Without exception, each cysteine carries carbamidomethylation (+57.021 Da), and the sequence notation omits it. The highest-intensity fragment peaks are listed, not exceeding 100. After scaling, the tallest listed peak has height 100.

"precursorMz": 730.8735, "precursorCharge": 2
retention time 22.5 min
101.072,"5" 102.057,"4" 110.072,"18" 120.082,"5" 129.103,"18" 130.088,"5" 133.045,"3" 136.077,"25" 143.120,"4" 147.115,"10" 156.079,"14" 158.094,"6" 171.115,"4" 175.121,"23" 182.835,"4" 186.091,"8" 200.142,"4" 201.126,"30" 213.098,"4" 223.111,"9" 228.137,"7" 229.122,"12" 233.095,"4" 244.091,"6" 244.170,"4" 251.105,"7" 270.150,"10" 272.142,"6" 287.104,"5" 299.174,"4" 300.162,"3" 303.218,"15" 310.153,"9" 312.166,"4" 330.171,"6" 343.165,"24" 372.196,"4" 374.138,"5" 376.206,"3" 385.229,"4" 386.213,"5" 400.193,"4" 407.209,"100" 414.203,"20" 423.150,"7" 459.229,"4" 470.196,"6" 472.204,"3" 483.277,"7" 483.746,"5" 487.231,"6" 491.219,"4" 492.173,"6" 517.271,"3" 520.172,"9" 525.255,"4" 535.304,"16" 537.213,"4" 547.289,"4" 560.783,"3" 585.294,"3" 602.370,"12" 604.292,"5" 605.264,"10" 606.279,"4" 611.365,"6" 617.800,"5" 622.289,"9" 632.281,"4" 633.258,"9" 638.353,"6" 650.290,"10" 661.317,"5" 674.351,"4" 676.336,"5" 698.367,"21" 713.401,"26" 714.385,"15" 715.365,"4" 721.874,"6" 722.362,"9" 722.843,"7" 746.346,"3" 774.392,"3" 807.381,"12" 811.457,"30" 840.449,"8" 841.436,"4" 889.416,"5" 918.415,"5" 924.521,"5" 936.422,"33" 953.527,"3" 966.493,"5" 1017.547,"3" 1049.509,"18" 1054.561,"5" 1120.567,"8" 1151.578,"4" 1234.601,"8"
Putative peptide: YSGDNIIYKPPGH
Probability: 0.99
Other contenders: none found
Modifications: none; Monoisotopic mass: 1459.7096 Da; Mass error: +15.6 ppm; Intensity explained: 39%; Bonds covered: 10 of 12; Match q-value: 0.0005; Source protein: Endoplasmic reticulum resident protein 44 (ERP44, Q9BS26); Protein positions: 204-216; Peptide ends: one end was not made by the enzyme
Peak annotations: 110.07 Imm-H, 136.08 Imm-Y, 156.08 y1, 213.10 y2, 223.11 a2, 233.10 b2-H2O, 251.11 b2, 310.15 y3, 343.17 int. DNI, 407.21 y4, 423.15 b4, 520.17 b5-NH3, 535.30 y5, 622.29 a6, 632.28 b6-H2O, 633.26 b6-NH3, 650.29 b6, 698.37 y6, 721.87 precursor-H2O++, 722.36 precursor-NH3++, 746.35 b7-NH3, 811.46 y7, 924.52 y8, 1151.58 b10

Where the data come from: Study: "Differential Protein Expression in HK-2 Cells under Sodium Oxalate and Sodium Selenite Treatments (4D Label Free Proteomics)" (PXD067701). Sample source (organism): Homo sapiens. Protease for the digest: trypsin. MS2 spectra: HCD, acquired on Q Exactive.